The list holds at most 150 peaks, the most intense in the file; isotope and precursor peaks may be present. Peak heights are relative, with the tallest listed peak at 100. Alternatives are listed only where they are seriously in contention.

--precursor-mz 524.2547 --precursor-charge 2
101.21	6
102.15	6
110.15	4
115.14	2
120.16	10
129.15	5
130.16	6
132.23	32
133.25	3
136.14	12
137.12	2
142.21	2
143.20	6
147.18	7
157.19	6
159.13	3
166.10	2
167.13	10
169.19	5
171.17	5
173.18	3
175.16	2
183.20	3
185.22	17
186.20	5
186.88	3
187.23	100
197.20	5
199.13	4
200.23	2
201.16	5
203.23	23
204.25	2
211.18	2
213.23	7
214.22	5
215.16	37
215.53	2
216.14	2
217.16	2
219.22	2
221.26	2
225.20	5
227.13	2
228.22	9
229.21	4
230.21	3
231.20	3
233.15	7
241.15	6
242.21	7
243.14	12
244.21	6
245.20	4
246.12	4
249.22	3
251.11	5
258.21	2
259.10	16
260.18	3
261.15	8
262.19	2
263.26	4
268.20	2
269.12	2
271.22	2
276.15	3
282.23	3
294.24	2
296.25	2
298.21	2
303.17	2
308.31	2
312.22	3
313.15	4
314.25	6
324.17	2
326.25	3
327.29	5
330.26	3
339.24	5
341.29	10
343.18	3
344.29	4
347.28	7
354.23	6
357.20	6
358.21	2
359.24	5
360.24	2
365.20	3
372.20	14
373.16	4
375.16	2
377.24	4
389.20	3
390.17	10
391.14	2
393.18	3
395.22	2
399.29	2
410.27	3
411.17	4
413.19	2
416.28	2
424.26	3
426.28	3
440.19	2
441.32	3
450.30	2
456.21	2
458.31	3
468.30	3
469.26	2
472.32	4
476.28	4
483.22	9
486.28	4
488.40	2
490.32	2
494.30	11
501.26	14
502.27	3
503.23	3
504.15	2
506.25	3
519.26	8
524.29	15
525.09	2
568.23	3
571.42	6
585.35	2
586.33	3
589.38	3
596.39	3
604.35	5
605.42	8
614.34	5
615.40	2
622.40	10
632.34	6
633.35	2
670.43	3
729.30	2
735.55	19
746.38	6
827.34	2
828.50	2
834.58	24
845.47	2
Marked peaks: 132.23: y1, 203.23: y2, 416.28: y4, 261.15: b2, 390.17: b3, 519.26: b4, 632.34: b5, 746.38: b6, 845.47: b7, 185.22: y2-H2O, 243.14: b2-H2O, 372.20: b3-H2O, 501.26: b4-H2O, 614.34: b5-H2O, 102.15: a1, 233.15: a2, 373.16: b3-H2O M+1, 391.14: b3 M+1, 502.27: b4-H2O M+1, 615.40: b5-H2O M+1, 633.35: b5 M+1
Possible sequences:
  EMEELNVAL | fairly high
Theoretical neutral mass: 1046.4954 Da
Explained intensity: 21%
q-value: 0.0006
Protein match: Hexamerin 70b (Hex70b, Q6J4Q1)
Organism: Apis mellifera

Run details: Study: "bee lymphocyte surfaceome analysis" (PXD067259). Biological source: Apis mellifera. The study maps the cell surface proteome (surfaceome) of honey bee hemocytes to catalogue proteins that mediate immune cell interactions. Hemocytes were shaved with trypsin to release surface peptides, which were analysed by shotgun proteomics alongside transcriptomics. Experimental condition: material: hemocytes; extract: cell-surface tryptic shaving peptides. For digestion, trypsin was used. How were the spectra acquired? On Orbitrap Exploris 240, using HCD. The fragment scans are low resolution (about ±0.5 m/z).